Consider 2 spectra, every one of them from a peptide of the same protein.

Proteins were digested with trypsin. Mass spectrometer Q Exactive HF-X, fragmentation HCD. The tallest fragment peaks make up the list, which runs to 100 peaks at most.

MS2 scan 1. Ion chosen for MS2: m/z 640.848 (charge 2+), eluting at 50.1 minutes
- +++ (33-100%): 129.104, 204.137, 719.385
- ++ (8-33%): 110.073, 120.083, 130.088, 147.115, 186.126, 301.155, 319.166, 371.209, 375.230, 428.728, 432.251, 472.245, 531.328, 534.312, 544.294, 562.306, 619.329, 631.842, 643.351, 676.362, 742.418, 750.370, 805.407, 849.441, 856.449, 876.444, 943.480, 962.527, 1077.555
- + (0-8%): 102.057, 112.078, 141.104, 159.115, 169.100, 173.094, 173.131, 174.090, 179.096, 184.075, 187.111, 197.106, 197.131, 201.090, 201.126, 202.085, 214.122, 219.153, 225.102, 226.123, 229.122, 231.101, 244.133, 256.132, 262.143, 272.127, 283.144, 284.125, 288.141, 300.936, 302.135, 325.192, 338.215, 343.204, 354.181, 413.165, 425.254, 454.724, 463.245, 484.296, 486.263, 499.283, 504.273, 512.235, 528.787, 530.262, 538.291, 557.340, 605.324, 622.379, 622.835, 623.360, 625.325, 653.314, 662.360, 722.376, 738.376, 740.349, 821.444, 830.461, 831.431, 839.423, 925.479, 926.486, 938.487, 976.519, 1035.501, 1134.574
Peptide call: (-17.03)-QILSHGMVLDGK
How sure: 99%
Annotated peaks: 110.073 = imm H, 129.104 = y1-H2O, 130.088 = y1-NH3, 147.115 = y1, 173.131 = int(LS-CO), 186.126 = y2-H2O, 187.111 = y2-NH3, 197.106 = int(SH-CO), 197.131 = a2, 201.126 = int(LS), 204.137 = y2, 225.102 = int(SH), 229.122 = int(LD), 288.141 = int(GMV), 301.155 = y3-H2O, 319.166 = y3, 338.215 = b3, 413.165 = int(SHGM), 428.728 = y8++, 432.251 = y4, 472.245 = y9++, 528.787 = y10++, 534.312 = a5, 544.294 = b5-H2O, 562.306 = b5, 619.329 = b6, 631.842 = precursor-H2O++, 662.360 = y6, 719.385 = y7, 722.376 = a7, 750.370 = b7, 821.444 = a8, 831.431 = b8-H2O, 839.423 = y8-NH3, 849.441 = b8, 856.449 = y8, 943.480 = y9, 962.527 = b9, 1077.555 = b10, 1134.574 = b11

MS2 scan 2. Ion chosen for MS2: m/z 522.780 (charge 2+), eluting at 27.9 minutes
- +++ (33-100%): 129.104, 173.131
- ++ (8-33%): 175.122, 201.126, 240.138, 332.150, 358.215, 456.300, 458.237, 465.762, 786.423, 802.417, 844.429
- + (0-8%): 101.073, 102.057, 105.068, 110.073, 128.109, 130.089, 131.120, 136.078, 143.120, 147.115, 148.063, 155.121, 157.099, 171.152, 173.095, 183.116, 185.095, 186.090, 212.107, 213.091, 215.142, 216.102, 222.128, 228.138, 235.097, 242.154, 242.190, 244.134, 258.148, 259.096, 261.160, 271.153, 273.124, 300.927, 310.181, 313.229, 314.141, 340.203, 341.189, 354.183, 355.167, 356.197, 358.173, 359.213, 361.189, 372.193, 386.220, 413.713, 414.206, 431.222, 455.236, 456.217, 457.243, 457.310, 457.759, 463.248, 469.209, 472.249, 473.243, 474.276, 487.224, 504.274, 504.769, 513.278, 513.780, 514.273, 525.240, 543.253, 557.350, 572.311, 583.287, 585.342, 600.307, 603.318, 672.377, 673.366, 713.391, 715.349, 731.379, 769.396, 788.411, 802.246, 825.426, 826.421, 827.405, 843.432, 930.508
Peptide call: SIGNTVDPNK
How sure: 99%
Annotated peaks: 129.104 = y1-H2O, 130.089 = y1-NH3, 147.115 = y1, 173.131 = a2, 183.116 = b2-H2O, 185.095 = int(DP-CO), 201.126 = b2, 212.107 = int(PN), 213.091 = int(DP), 216.102 = int(NT), 240.138 = b3-H2O, 244.134 = y2-NH3, 258.148 = b3, 261.160 = y2, 273.124 = int(GNT), 340.203 = y3-H2O, 341.189 = y3-NH3, 354.183 = b4-H2O, 355.167 = b4-NH3, 358.215 = y3, 372.193 = b4, 413.713 = y8-H2O++, 414.206 = y8-NH3++, 455.236 = b5-H2O, 456.217 = b5-NH3, 473.243 = b5, 572.311 = b6, 673.366 = y6, 769.396 = y7-H2O, 826.421 = y8-H2O, 827.405 = y8-NH3, 844.429 = y8

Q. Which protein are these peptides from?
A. Isoleucine--tRNA ligase (ileS, A0A1D2JR27, Brochothrix thermosphacta).

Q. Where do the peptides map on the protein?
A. QILSHGMVLDGK (579-590), SIGNTVDPNK (597-606).

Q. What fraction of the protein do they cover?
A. Residues covered: 22; residues in the protein: 926; coverage: 2%.